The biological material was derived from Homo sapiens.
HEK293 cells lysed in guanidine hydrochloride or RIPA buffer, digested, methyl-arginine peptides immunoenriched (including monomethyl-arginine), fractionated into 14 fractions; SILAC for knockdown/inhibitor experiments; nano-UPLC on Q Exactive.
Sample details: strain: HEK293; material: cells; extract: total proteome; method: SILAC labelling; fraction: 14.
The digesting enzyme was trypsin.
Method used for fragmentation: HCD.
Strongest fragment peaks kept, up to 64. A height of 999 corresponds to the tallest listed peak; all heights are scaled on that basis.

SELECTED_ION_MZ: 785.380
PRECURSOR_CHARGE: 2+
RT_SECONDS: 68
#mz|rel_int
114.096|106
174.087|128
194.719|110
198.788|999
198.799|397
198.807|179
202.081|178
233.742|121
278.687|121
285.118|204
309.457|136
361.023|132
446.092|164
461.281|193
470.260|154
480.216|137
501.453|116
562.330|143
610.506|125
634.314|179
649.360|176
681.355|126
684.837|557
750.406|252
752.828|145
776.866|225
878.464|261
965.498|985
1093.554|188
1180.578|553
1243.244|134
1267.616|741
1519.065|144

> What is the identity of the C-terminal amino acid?
K = lysine.

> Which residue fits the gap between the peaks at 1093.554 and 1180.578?
The residue mass of serine (S) is 87.032, which matches the gap of 87.024.

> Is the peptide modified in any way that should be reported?
No reportable modification.

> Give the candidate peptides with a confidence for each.
NSTSSQSQTSTASRK
How sure: 90%

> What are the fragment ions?
174.087 a2; 202.081 b2; 285.118 b3-H2O; 461.281 y4; 562.330 y5; 634.314 y12++; 649.360 y6; 684.837 y13++; 750.406 y7; 776.866 prec-NH3++; 878.464 y8; 965.498 y9; 1093.554 y10; 1180.578 y11; 1267.616 y12

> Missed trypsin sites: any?
Yes: after R14 (1 in all).

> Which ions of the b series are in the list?
b2.

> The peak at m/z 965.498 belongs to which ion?
m/z 965.498, ion y9, the last 9 residues (SQTSTASRK), charge 1+.

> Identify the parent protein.
Pre-mRNA 3'-end-processing factor FIP1 (FIP1L1, Q6UN15), residues 273 to 287.